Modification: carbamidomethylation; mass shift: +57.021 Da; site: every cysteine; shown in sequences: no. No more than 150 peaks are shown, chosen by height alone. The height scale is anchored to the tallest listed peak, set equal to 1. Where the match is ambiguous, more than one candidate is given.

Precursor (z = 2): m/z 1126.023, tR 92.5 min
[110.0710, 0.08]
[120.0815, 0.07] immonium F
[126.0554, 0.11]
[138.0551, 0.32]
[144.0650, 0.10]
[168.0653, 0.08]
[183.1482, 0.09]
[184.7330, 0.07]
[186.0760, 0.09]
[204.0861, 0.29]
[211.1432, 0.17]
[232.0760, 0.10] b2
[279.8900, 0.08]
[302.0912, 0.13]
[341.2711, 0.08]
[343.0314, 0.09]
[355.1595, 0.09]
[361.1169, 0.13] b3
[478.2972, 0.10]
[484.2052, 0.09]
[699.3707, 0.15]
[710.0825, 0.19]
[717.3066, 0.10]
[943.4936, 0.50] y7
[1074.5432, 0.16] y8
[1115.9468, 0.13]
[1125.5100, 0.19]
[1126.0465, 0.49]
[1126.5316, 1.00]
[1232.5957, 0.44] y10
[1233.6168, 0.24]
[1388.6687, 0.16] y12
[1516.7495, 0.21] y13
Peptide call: CAETAAMQGVSAMPTFIFYR
Assignment confidence: strong, 90%
Next best: none found
Chemical formula: C99H151N25O29S3; Intensity explained: 28%; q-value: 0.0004; Protein: Thioredoxin-like protein 1 (LOC550734, A0A7M7TFK6); Protein positions: 64-83; Species: Apis mellifera

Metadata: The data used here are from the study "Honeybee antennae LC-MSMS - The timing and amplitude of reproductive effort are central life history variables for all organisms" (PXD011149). organism=Apis mellifera. Proteins were subjected to digestion with trypsin. The peptides were measured on Q Exactive.